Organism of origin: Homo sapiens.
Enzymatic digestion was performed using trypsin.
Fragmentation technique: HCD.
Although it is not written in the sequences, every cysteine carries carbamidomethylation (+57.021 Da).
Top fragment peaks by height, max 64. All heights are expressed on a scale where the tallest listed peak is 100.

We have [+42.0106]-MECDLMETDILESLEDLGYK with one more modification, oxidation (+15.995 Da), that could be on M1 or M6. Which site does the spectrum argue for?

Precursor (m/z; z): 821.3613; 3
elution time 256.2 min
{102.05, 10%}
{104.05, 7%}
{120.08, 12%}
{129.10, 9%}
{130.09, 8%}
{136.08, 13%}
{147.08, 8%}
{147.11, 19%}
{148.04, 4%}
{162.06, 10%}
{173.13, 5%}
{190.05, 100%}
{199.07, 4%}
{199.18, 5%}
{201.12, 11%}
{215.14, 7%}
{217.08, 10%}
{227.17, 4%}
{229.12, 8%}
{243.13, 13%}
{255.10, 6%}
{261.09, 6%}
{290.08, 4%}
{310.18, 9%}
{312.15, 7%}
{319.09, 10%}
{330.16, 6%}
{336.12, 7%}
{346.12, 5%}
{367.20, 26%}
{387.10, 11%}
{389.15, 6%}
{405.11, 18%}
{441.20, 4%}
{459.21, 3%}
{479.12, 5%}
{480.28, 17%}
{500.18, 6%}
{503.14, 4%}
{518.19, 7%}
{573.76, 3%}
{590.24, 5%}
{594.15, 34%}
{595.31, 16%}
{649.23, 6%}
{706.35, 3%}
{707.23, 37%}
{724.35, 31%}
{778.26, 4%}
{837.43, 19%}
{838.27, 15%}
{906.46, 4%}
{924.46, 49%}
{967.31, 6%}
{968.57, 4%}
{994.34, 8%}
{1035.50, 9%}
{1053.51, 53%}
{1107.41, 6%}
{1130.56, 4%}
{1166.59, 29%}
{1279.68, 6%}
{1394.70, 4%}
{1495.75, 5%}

The answer is M1, corresponding to [+42.0106]-M[+15.9949]ECDLMETDILESLEDLGYK. The ion evidence from b1 at 190.05, b4 at 594.15 and b5 at 707.23 matches a modified M1 and not a modification on M6.

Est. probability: 99%
Fragment annotation: b1 (190.05); y9 (1053.51); y8 (924.46); b5 (707.23); b4 (594.15); y6 (724.35); y10 (1166.59); y3 (367.20); y7 (837.43); y1 (147.11); ECD internal (405.11); y4 (480.28); y5 (595.31); b6 (838.27); LE internal (243.13); imm Y (136.08); SL internal (201.12); ECD-H2O internal (387.10); b2 (319.09); TD internal (217.08); a1 (162.06); imm E (102.05); y2 (310.18); y9-H2O (1035.50); y1-H2O (129.10); y2-NH3(2+) (147.08); y1-NH3 (130.09); DL internal (229.12); imm M (104.05); LE-CO internal (215.14); TDI-H2O internal (312.15); ECDL internal (518.19); b7 (967.31); TDI internal (330.16); CDL internal (389.15); ME internal (261.09); y11 (1279.68); b2-CH4SO (255.10); ETD internal (346.12); b3 (479.12); IL-CO internal (199.18); SL-CO internal (173.13); y13 (1495.75); EC internal (290.08); IL internal (227.17); y12 (1394.70); y8-H2O (906.46); TD-H2O internal (199.07); ETDI internal (459.21)